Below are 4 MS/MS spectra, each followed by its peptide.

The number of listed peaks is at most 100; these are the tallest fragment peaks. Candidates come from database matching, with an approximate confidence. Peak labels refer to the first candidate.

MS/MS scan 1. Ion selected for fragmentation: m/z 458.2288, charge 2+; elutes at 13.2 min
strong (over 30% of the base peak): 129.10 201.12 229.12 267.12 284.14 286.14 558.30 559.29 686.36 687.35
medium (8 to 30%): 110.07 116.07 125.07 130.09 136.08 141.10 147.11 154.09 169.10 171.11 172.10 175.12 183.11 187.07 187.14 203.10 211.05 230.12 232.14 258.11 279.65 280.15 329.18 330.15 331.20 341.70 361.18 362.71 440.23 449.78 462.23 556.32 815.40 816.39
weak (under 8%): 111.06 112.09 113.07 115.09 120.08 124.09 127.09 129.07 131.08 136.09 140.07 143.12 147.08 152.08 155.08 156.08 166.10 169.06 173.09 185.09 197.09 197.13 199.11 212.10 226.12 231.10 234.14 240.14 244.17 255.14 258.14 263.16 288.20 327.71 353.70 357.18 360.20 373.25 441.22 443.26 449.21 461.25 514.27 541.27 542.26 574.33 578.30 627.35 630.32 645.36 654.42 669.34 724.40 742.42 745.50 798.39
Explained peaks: y1 +R = 175.12 | y2 +G = 232.14 | y3 +Q[Deamidated] = 361.18 | y4 +T = 462.23 | y5 +P = 559.29 | y5++ = 280.15 | y6 +A = 630.32 | y7 +G = 687.35 | y8 +E = 816.39 | b2 +VE = 229.12 | b3 +G = 286.14 | b4 +A = 357.18 | y5-H2O = 541.27 | y5-NH3 = 542.26 | y7-H2O = 669.34 | a2 = 201.12 | a3 = 258.14 | a4 = 329.18 | internal GAP = 226.12 | internal EGA = 258.11 | imm(R-NH3) = 112.09
Likeliest peptide: VEGAPTQ[Deamidated]GR
Certainty: very strong, 98%
Close rivals: none in contention
Mods: deamidation on Q7
Explained intensity: 38%
Protein match: Ribosome-binding protein 1 (RRBP1, Q9P2E9)
Taxon: Homo sapiens
Order not shown by the fragments: none

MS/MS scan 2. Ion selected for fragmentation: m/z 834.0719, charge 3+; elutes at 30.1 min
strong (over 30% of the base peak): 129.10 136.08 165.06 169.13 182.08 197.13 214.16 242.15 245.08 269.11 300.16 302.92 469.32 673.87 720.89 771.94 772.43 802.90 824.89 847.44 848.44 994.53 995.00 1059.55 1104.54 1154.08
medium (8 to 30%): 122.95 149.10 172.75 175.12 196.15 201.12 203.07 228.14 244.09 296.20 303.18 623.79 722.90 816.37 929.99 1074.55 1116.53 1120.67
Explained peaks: y1 +Y = 182.08 | y2 +S = 269.11 | b4 = 469.32 | b12++ = 673.87 | b14++ +PV = 771.94 | b17++ +SDN = 929.99 | imm(Y) = 136.08
Likeliest peptide: KVQIPVSRPDPEPVSDNEEDSY
Certainty: strong, 90%
Close rivals: none in contention
Mods: none
Explained intensity: 21%
Protein match: Tight junction protein 1 (TJP1, Q07157)
Taxon: Homo sapiens
Order not shown by the fragments: K1-I4, P5-E12, P13-V14, S15-N17, E18-D20

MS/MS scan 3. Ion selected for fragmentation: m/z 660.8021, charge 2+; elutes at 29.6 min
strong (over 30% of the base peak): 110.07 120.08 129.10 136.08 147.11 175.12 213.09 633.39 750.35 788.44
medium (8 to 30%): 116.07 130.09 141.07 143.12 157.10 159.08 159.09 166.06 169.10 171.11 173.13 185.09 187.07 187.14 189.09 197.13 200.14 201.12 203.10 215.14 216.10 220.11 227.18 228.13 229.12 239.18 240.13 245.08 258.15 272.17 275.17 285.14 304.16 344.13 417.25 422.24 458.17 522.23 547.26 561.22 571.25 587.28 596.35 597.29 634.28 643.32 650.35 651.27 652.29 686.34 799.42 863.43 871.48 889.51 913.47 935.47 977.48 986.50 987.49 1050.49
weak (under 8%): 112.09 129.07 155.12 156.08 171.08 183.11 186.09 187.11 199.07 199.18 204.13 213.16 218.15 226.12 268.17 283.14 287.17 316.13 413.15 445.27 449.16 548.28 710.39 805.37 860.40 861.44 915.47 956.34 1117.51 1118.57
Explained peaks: y1 +R = 175.12 | y2 +E = 304.16 | y4 +AM[Oxidation] = 522.23 | y5 +E = 651.27 | y6 +V = 750.35 | y7 +I = 863.43 | y8 +N = 977.48 | b2 +[Delta:H(2)C(2)]-EG = 213.09 | b3 +M = 344.13 | b4 +N = 458.17 | b5 +I = 571.25 | y5-CH4SO = 587.28 | y6-CH4SO = 686.34 | y8-CH4SO = 913.47 | a2 = 185.09 | a3 = 316.13 | precursor-NH3++ = 652.29 | imm(R-NH3) = 112.09
Likeliest peptide: [Delta:H(2)C(2)]-EGMNIVEAM[Oxidation]ER
Certainty: strong, 90%
Close rivals: none in contention
Mods: an acetaldehyde adduct on the N-terminus and oxidation on M9
Explained intensity: 23%
Protein match: Peptidyl-prolyl cis-trans isomerase A (PPIA, P62937)
Taxon: Homo sapiens
Order not shown by the fragments: E1-G2, A8-M9

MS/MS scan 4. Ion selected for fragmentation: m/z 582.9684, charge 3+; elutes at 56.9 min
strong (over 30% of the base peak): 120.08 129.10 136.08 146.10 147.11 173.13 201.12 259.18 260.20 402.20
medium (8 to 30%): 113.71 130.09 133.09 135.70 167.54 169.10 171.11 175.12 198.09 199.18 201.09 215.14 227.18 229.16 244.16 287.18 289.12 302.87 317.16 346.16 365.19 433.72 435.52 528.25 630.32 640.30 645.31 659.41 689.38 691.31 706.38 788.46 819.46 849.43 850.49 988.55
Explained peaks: y1 +K = 147.11 | y2 +L = 260.20 | y6 = 659.41 | y7 +E = 788.46 | y9 +AE = 988.55 | b2 +[Delta:H(2)C(2)]-IF = 287.18 | b3 +D = 402.20 | b5 +ID = 630.32 | y1-H2O = 129.10 | y1-NH3 = 130.09 | a2 = 259.18 | imm(F) = 120.08
Likeliest peptide: [Delta:H(2)C(2)]-IFDIDEAEEGVKDLK
Certainty: strong, 90%
Close rivals: none in contention
Mods: an acetaldehyde adduct on the N-terminus
Explained intensity: 42%
Protein match: Eukaryotic translation initiation factor 2 subunit 2 (EIF2S2, P20042)
Taxon: Homo sapiens
Order not shown by the fragments: I1-F2, I4-D5, A7-E8, G10-D13

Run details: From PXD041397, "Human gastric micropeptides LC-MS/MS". The sample was prepared from Homo sapiens. Enzymatic digestion was performed using trypsin. For these measurements the instrument was Orbitrap Fusion Lumos.